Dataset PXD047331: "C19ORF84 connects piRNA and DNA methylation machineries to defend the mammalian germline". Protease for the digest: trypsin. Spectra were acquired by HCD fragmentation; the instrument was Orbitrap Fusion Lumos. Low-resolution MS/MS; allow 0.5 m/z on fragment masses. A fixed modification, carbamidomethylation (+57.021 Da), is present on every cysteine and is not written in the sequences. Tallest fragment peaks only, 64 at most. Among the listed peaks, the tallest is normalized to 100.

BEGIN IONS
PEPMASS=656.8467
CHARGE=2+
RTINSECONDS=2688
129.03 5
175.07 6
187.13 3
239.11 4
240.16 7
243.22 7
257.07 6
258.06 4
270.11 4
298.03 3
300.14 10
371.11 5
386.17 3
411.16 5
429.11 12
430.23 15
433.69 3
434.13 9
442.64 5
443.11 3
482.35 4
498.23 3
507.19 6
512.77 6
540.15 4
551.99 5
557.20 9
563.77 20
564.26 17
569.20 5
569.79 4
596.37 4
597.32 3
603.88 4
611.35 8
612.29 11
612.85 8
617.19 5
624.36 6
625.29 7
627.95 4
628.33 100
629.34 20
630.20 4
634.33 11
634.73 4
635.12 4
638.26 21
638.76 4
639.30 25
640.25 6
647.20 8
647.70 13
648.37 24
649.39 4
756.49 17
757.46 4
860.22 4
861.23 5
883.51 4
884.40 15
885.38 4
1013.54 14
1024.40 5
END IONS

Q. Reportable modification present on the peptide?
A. None to report.

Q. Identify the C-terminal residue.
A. R (arginine).

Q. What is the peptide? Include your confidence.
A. GEIEQKPTPASR - 0.99

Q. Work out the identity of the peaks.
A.
175.07 → y1
187.13 → b2
300.14 → b3
411.16 → b4-18
429.11 → b4
430.23 → y4
540.15 → b5-17
557.20 → b5
563.77 → y10(2+)
611.35 → y6-17
628.33 → y6
629.34 → y6 isotope
647.70 → precursor-18(2+)
756.49 → y7
757.46 → y7 isotope
883.51 → b8
884.40 → y8
885.38 → y8 isotope
1013.54 → y9

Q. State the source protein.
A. FERM, ARHGEF and pleckstrin domain-containing protein 1 (Farp1, F8VPU2), residues 2 to 13.

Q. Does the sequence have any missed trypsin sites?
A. Missed sites: 0.

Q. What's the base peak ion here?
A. The peak at m/z 628.33 belongs to y6, i.e. the last 6 residues (PTPASR), charge 1+.

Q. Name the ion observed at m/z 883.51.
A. The peak at m/z 883.51 comes from b8, that is, the first 8 residues (GEIEQKPT), charge 1+.